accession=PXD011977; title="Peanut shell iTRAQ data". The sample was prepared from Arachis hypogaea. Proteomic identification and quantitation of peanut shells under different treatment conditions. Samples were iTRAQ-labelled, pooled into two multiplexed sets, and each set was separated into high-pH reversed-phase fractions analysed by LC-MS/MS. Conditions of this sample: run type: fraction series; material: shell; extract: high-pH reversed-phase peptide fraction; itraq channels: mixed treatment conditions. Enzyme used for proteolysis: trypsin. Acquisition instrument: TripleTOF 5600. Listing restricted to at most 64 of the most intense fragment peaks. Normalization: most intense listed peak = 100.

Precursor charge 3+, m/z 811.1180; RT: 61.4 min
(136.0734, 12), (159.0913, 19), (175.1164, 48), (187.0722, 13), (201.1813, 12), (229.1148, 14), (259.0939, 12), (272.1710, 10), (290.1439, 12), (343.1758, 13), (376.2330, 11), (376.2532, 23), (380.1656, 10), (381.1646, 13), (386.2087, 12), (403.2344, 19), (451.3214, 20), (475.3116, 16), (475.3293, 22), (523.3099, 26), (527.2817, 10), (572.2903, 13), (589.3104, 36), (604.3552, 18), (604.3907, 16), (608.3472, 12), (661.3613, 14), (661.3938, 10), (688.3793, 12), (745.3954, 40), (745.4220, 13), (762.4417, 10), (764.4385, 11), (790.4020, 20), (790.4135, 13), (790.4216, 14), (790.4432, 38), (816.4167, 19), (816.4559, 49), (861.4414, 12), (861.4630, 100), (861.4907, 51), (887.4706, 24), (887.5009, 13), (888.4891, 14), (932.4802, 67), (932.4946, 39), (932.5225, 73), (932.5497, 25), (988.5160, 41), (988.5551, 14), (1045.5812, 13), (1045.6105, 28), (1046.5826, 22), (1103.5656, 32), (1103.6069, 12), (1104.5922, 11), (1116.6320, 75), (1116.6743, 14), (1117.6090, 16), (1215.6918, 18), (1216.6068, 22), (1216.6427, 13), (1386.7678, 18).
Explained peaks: {"159.0913": "W immonium", "175.1164": "y1", "187.0722": "int EG", "290.1439": "y2", "343.1758": "int GVW", "376.2532": "b1", "386.2087": "y3-NH3", "403.2344": "y3", "475.3116": "b2", "572.2903": "y4-NH3", "589.3104": "y4", "604.3552": "b3", "661.3938": "b4", "688.3793": "y5", "745.3954": "y6", "790.4216": "b5", "861.4630": "b6", "887.4706": "y8", "932.4946": "b7", "988.5160": "y9", "1045.5812": "b8", "1103.5656": "y10", "1116.6320": "b9", "1215.6918": "b10", "1216.6427": "y11"}
Possible identities:
1. (+304.21)-AVEGEAAIAVLDTAAGVWLDR (confident)
PTMs: an iTRAQ 8-plex tag on the N-terminus | Theoretical neutral mass: 2430.3061 Da | Precursor mass error: +10.7 ppm | Explained intensity: 46% | Backbone bonds with an ion: 19 of 20 | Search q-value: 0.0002 | Observed mass: 2430.332 Da | Order not fixed by the main ion series: none